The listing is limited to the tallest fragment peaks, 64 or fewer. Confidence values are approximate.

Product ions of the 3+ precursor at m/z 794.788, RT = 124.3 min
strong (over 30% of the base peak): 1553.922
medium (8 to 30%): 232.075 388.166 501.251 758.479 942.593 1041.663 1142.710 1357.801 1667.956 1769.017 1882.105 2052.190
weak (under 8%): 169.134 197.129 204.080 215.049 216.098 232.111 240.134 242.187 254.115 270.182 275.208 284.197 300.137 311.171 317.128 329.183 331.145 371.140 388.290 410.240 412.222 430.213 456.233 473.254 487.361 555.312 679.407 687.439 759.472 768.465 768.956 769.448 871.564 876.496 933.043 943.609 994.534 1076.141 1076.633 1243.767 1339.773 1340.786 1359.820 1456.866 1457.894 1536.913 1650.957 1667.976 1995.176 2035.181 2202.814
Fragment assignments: y2 = 275.21, y3 = 388.29, y4 = 487.36, y6 = 687.44, y7 = 758.48, y8 = 871.56, y9 = 942.59, y10 = 1041.66, y11 = 1142.71, y12 = 1243.77, y13 = 1357.80, y13(2+) = 679.41, y14 = 1456.87, y15 = 1553.92, y16 = 1667.98, y17 = 1769.02, y18 = 1882.11, y19 = 1995.18, y20 = 2052.19, y21(2+) = 1076.14, b2 = 232.08, b3 = 331.15, b4 = 388.17, b5 = 501.25, y13-18 = 1339.77, y13-17 = 1340.79, y15-17 = 1536.91, y15-18(2+) = 768.47, y15-17(2+) = 768.96, y16-17 = 1650.96, y17-17(2+) = 876.50, y18-17(2+) = 933.04, y20-17 = 2035.18, a2 = 204.08, a5 = 473.25, internal PV-28 = 169.13, internal PV = 197.13, internal TN = 216.10, internal LK = 242.19, internal VGI = 270.18, internal GII = 284.20, internal NPV = 311.17, internal C[+57.0215]VG = 317.13, internal ITN = 329.18, internal TNPV = 412.22, internal C[+57.0215]VGI = 430.21
Rank 1: AC[+57.0215]VGIITNPVNTTVAIAAEVLKK, near certain, 99%
Modified residues: carbamidomethylation on C2; Formula: C105H184N28O32S; Calculated monoisotopic mass: 2381.3352 Da; Matched intensity: 85%; Backbone bonds with an ion: 19 of 22; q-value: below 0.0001; Residues whose order the peaks leave open: A1-C2, A18-E19

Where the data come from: Organism: Salmonella enterica subsp. enterica serovar Typhimurium str. 14028S. Sample details: strain: 14028s (NCTC 12023); genotype: wild type; material: whole cell lysate; treatment: growth temperature 20 °C; medium: LB medium. Cleavage enzyme: trypsin. Mass spectrometer: Q Exactive.